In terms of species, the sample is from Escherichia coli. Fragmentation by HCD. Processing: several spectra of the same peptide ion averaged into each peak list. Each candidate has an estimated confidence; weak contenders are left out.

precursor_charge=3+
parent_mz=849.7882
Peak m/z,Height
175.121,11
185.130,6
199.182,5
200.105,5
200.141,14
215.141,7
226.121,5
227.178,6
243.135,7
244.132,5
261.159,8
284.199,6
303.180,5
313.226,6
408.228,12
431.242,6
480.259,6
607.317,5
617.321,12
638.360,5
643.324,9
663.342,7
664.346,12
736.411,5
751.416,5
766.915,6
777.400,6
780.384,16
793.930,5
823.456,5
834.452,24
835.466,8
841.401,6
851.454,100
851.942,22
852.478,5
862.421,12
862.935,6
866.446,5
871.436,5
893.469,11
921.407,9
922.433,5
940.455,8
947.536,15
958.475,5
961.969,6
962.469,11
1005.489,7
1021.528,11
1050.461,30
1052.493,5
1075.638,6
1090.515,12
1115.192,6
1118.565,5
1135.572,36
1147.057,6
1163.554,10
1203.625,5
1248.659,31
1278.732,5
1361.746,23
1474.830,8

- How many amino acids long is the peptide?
  Its length is 21 residues.

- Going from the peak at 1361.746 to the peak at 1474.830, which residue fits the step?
  Subtraction gives 113.084, which matches the residue mass of leucine or isoleucine (L/I) (113.084).

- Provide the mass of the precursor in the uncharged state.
  2546.343 Da, found by subtracting 1.00728 from the m/z and multiplying the difference by 3.

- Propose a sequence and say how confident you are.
  LM[+15.9949]SDLNRNLLLLNQLYWQAGR [0.99]

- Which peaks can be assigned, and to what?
  175.121  y1 +R
303.180  y3 +AG
431.242  y4 +Q
617.321  y5 +W
780.384  y6 +Y
893.469  y7 +L
1021.528  y8 +Q
1135.572  y9 +N
1248.659  y10 +L
1361.746  y11 +L
1474.830  y12 +L
199.182  internal LL-28
200.105  internal QA
227.178  internal LL

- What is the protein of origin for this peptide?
  HTH-type transcriptional regulator MalT (malT, P06993), residues 723 to 743.

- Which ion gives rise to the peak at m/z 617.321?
  The ion observed at m/z 617.321 is y5. It represents the last 5 residues (WQAGR), charge 1+.

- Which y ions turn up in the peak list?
  y1, y3, y4, y5, y6, y7, y8, y9, y10, y11 and y12.